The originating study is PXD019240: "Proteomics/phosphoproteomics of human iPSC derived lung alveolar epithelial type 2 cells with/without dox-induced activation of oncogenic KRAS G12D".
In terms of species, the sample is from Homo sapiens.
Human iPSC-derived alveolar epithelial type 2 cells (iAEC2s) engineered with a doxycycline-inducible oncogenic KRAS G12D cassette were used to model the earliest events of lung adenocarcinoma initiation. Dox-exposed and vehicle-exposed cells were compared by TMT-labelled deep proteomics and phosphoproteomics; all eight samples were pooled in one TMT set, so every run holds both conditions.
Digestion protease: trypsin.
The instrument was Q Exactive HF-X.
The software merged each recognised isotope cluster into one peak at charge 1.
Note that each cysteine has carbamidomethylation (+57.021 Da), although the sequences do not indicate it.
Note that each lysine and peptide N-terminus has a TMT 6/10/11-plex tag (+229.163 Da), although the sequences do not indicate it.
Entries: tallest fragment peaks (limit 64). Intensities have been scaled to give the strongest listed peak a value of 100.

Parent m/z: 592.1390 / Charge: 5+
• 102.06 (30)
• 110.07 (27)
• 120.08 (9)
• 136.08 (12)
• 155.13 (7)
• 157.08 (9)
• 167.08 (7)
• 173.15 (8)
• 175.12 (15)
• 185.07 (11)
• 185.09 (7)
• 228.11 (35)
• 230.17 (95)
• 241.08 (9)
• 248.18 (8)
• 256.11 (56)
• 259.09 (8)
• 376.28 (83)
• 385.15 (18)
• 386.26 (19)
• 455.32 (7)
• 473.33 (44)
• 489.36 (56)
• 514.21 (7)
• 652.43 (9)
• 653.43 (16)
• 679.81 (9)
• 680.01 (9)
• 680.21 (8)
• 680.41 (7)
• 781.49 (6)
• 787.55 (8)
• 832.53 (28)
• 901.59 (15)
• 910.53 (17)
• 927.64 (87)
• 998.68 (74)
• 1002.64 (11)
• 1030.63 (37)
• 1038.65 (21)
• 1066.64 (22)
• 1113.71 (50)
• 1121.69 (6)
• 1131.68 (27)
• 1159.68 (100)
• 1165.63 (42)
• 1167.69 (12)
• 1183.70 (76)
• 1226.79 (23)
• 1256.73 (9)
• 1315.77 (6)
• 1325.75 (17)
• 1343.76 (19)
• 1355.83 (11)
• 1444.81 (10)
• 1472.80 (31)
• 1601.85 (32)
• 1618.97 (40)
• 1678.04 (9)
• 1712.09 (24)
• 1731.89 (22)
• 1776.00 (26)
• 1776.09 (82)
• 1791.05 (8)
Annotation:
  376.28 y1
  473.33 y2
  927.64 y4
  998.68 y5
  1113.71 y6
  1226.79 y7
  1355.83 y8
  787.55 b3
  901.59 b4
  1030.63 b5
  1159.68 b6
  1256.73 b7
  1343.76 b8
  1472.80 b9
  1601.85 b10
  455.32 y2-H2O
  1325.75 b8-H2O
  1002.64 a5
  1131.68 a6
  1315.77 a8
  1444.81 a9
  102.06 E immonium
  230.17 whole tag
Putative peptide: VTKNEEPSEEEIDAPKPK
Probability correct: 99%
Modified residues: only the fixed ones; Formula: C119[13C]16H222N26[15N]4O42; Calculated mass: 2955.6576 Da; Error: +0.3 ppm; Explained intensity: 50%; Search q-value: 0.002; Protein: Nucleolar RNA helicase 2 (DDX21, Q9NR30); Protein positions: 114-131; Taxon: Homo sapiens; Order not fixed by the main ion series: V1-K3, P15-K16